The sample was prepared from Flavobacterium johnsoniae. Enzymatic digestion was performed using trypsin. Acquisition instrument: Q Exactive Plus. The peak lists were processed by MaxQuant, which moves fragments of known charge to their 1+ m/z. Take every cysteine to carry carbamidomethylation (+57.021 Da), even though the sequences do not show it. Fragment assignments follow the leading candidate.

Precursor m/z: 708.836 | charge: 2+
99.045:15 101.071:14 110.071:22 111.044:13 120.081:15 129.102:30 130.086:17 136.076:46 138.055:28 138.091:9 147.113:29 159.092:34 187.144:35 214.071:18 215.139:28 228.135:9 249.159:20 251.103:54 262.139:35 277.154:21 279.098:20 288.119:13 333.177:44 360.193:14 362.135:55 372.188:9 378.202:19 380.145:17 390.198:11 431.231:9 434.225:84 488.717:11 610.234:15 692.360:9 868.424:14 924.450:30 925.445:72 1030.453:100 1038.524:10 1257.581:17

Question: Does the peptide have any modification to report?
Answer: No modifications to list.

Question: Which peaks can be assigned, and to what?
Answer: y1 = 147.11, y2 = 262.14, y3 = 390.20, y9 = 924.45, b2 = 279.10, b3 = 380.15, y1-H2O = 129.10, y1-NH3 = 130.09, y3-H2O = 372.19, b3-H2O = 362.14, a2 = 251.10, internal-IGG = 228.14, internal-YTI-H2O = 360.19, internal-YTI = 378.20, imm Q = 101.07, imm Y = 136.08

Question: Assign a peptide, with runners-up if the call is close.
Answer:
- DYTIGGSGYLQDK (high, 99%)

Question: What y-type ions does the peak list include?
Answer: y1, y2, y3 and y9.

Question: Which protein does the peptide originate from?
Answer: Peptidase family M1 (SAMN05444388_101750, A0A1M5H924), residues 239 to 251; the same sequence is also encoded elsewhere (other genes: 1).

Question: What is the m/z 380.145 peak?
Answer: What appears at m/z 380.145 is b3, namely the first 3 residues (DYT), charge 1+.